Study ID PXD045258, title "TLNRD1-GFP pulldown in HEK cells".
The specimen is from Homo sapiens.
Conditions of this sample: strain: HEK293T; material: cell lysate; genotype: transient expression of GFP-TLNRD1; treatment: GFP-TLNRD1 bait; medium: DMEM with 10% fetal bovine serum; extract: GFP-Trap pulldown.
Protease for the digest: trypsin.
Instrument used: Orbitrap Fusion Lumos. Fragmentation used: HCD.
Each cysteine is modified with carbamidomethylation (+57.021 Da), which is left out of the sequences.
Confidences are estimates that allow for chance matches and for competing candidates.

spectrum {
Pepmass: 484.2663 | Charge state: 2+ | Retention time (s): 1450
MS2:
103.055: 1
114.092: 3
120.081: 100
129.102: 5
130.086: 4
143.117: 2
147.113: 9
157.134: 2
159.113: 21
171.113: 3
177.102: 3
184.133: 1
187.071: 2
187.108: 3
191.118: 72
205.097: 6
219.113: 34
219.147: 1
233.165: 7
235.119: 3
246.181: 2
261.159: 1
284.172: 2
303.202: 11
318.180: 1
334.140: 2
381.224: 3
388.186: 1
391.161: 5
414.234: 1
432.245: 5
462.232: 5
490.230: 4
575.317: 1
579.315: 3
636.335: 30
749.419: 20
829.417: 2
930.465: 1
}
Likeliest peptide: AFIGFEGVK
Conf.: secure, 99%
Elemental formula: C47H70N10O12 | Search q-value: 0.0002 | Species: Homo sapiens
Fragment matches:
ion	m/z
F immonium	120.081
a2	191.118
b2	219.113
y6	636.335
y7	749.419
y3	303.202
y1	147.113
int. FI-28	233.165
int. GF	205.097
y1-18	129.102
int. GFEG	391.161
y4	432.245
y1-17	130.086
y5	579.315
int. IG	171.113
int. GF-28	177.102
int. GFE	334.140
y2	246.181
int. EG	187.071
int. IG-28	143.117
int. FIG	318.180
y4-18	414.234
int. FI	261.159